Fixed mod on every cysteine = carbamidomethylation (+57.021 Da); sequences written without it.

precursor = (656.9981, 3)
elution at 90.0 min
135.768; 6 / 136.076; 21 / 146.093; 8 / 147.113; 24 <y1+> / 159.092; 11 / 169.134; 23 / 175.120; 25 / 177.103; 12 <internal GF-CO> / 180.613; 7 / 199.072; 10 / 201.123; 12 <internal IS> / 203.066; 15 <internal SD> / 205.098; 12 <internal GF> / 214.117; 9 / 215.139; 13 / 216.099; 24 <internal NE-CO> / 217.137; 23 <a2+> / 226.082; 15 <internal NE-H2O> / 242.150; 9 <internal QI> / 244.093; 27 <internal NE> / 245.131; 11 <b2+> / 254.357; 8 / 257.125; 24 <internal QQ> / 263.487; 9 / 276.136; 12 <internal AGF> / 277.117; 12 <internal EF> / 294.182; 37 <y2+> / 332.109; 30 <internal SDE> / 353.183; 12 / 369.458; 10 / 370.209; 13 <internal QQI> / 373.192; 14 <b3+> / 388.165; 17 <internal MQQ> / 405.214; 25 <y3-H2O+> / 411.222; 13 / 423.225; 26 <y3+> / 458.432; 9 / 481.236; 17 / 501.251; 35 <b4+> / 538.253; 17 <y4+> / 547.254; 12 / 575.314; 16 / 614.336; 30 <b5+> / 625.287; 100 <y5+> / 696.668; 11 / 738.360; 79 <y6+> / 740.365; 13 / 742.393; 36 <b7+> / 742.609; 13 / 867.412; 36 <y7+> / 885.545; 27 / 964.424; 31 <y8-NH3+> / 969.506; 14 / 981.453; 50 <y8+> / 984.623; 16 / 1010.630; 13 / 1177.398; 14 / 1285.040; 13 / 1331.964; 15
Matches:
#1 LMQQIAGFVNEISDEFK, probability 99%
Mods: none
Molecular formula: C88H137N21O28S
Monoisotopic mass: 1967.9663 Da
Backbone bonds with an ion: 13 of 16

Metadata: Proteolysis: trypsin. How were the ions fragmented? By HCD.